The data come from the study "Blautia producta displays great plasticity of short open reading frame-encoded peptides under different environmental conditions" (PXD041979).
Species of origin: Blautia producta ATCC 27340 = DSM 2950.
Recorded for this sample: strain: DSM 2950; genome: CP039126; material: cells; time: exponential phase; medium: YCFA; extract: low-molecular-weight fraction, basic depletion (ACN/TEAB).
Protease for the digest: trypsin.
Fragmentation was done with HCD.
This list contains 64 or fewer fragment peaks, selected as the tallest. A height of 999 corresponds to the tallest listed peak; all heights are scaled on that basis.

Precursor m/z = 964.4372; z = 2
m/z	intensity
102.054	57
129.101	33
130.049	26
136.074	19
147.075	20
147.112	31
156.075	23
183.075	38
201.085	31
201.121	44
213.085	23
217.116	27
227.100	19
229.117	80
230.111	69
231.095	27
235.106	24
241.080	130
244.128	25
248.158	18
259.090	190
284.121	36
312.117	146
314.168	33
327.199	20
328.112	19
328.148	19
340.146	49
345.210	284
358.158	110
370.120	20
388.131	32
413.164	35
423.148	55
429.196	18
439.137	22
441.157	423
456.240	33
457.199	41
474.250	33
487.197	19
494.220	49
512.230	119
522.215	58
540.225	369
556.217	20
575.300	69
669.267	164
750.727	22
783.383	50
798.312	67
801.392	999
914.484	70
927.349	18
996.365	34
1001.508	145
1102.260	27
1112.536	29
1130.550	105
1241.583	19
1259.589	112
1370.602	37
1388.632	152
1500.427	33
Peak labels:
* 147.11 = y1
* 248.16 = y2
* 345.21 = y3
* 474.25 = y4
* 575.30 = y5
* 801.39 = y7
* 914.48 = y8
* 1001.51 = y9
* 1130.55 = y10
* 1259.59 = y11
* 1388.63 = y12
* 183.08 = b2
* 312.12 = b3
* 441.16 = b4
* 540.23 = b5
* 669.27 = b6
* 798.31 = b7
* 927.35 = b8
* 129.10 = y1-18
* 327.20 = y3-18
* 456.24 = y4-18
* 783.38 = y7-18
* 1112.54 = y10-18
* 1241.58 = y11-18
* 423.15 = b4-18
* 522.22 = b5-18
* 996.37 = b9-18
* 284.12 = a3
* 413.16 = a4
* 512.23 = a5
* 201.09 = internal AE
* 201.12 = internal SI
* 213.09 = internal ET-18
* 227.10 = internal PE
* 229.12 = internal EV
* 231.10 = internal ET
* 241.08 = internal EE-18
* 259.09 = internal EE
* 328.15 = internal PET
* 340.15 = internal EEV-18
* 358.16 = internal EEV
* 370.12 = internal EEE-18
* 388.13 = internal EEE
* 429.20 = internal AEEV
* 487.20 = internal EEVE
* 102.05 = imm. E
Top candidate: [Gln->pyro-Glu]-QAEEVEEESIPETEPTK
Certainty: very high, 99%
Close rivals: n/a
Formula: C81H126N18O36
Calculated mass: 1926.8582 Da
Mass error: +0.8 ppm
Matched intensity: 90%
Cleavages seen: 14 of 16
Species: Blautia producta
Measured neutral mass: 1926.860 Da
Residues the ladder does not order: Q1-A2, P11-E12